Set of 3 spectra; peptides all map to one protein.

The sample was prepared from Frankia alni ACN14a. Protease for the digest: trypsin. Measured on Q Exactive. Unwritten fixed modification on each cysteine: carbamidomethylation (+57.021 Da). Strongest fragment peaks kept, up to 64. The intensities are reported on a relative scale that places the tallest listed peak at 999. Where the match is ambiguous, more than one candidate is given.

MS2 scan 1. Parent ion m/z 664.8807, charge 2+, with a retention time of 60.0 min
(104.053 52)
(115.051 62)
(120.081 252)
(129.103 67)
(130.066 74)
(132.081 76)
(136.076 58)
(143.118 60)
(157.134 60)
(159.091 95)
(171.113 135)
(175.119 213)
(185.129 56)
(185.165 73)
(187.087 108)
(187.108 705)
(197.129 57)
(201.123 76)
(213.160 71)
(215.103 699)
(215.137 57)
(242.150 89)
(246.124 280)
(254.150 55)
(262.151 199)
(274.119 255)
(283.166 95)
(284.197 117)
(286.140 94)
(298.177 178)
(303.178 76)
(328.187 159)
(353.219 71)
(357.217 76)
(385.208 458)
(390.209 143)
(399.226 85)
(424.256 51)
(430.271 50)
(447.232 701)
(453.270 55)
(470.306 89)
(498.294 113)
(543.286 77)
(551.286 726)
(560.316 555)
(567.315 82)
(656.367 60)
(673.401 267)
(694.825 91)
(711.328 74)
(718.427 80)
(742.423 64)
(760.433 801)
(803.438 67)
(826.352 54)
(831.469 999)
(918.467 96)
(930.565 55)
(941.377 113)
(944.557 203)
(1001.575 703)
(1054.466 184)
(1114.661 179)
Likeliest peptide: DVLGLASLLGSGRA
Conf.: 0.99
Fragment assignments: 143.118 (internal LG-CO); 157.134 (internal LA-CO); 171.113 (internal LG); 185.129 (internal LA); 185.165 (internal VL-CO); 187.108 (a2); 201.123 (internal SL); 213.160 (internal VL); 215.103 (b2); 242.150 (internal GLA); 284.197 (internal LGL); 303.178 (y3); 328.187 (b3); 357.217 (a4); 385.208 (b4); 390.209 (y4); 447.232 (y5); 498.294 (b5); 543.286 (y6-NH3); 560.316 (y6); 656.367 (b7); 673.401 (y7); 742.423 (y8-H2O); 760.433 (y8); 831.469 (y9); 944.557 (y10); 1001.575 (y11); 1114.661 (y12)

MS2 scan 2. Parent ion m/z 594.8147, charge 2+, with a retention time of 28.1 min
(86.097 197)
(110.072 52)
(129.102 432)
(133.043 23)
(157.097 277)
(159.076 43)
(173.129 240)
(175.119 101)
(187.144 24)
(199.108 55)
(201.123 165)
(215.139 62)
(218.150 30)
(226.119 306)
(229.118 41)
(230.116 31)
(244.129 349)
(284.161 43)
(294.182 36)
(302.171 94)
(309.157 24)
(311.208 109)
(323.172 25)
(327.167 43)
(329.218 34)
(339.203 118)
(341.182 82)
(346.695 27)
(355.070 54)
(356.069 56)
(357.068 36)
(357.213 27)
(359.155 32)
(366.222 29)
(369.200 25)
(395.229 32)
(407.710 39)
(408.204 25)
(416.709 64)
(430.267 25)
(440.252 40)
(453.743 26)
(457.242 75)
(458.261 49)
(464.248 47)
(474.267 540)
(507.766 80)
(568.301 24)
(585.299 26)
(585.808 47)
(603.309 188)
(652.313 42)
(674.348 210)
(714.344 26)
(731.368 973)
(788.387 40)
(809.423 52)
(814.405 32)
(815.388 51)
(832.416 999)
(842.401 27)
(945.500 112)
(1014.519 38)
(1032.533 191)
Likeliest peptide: GVSLTGAEPTTR
Conf.: 0.99
Fragment assignments: 86.097 (imm(L/I)); 129.102 (a2); 157.097 (b2); 159.076 (internal TG); 173.129 (internal SL-CO); 175.119 (y1); 187.144 (internal LT-CO); 199.108 (internal PT); 201.123 (internal SL); 215.139 (internal LT); 226.119 (b3-H2O); 230.116 (internal TGA); 244.129 (b3); 284.161 (internal SLT-H2O); 302.171 (internal SLT); 329.218 (a4); 339.203 (b4-H2O); 357.213 (b4); 359.155 (internal TGAE); 407.710 (y8-H2O²⁺); 416.709 (y8²⁺); 430.267 (a5); 440.252 (b5-H2O); 457.242 (y4-NH3); 458.261 (b5); 464.248 (y9-H2O²⁺); 474.267 (y4); 507.766 (y10-H2O²⁺); 585.299 (y5-H2O); 585.808 (parent-H2O²⁺); 603.309 (y5); 674.348 (y6); 714.344 (y7-NH3); 731.368 (y7); 814.405 (y8-H2O); 815.388 (y8-NH3); 832.416 (y8); 945.500 (y9); 1014.519 (b11); 1032.533 (y10)

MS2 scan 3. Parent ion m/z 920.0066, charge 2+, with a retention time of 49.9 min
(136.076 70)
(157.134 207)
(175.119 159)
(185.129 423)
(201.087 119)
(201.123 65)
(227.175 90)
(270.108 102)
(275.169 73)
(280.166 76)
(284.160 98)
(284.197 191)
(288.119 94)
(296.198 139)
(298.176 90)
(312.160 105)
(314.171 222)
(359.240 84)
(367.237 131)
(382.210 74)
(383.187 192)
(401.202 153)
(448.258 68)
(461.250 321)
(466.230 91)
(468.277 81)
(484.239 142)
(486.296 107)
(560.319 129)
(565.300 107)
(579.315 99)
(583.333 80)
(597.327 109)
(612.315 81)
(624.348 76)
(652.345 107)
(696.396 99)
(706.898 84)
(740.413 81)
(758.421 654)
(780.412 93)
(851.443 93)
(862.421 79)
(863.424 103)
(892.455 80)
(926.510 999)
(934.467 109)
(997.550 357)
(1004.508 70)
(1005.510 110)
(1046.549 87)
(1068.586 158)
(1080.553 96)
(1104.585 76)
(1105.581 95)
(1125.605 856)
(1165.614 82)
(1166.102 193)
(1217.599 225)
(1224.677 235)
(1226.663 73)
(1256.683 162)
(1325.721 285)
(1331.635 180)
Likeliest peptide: IAESLTVGAAPAPTVWQK
Conf.: 0.99
Fragment assignments: 157.134 (a2); 185.129 (b2); 201.087 (internal AE); 201.123 (internal SL); 270.108 (internal AES-H2O); 275.169 (y2); 280.166 (internal PTV-H2O); 288.119 (internal AES); 298.176 (internal PTV); 314.171 (b3); 401.202 (b4); 461.250 (y3); 560.319 (y4); 597.327 (b6-H2O); 612.315 (internal PTVWQ); 652.345 (internal PAPTVW); 696.396 (b7-H2O); 740.413 (y6-H2O); 758.421 (y6); 926.510 (y8); 997.550 (y9); 1068.586 (y10); 1125.605 (y11); 1224.677 (y12); 1325.721 (y13)

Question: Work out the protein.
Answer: Low molecular weight antigen MTB12-like C-terminal domain-containing protein (FRAAL1327, Q0RR36).

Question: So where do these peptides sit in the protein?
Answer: GVSLTGAEPTTR (103-114), IAESLTVGAAPAPTVWQK (219-236), DVLGLASLLGSGRA (340-353).

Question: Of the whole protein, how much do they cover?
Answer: Covered: 44 of 353 residues = 12%.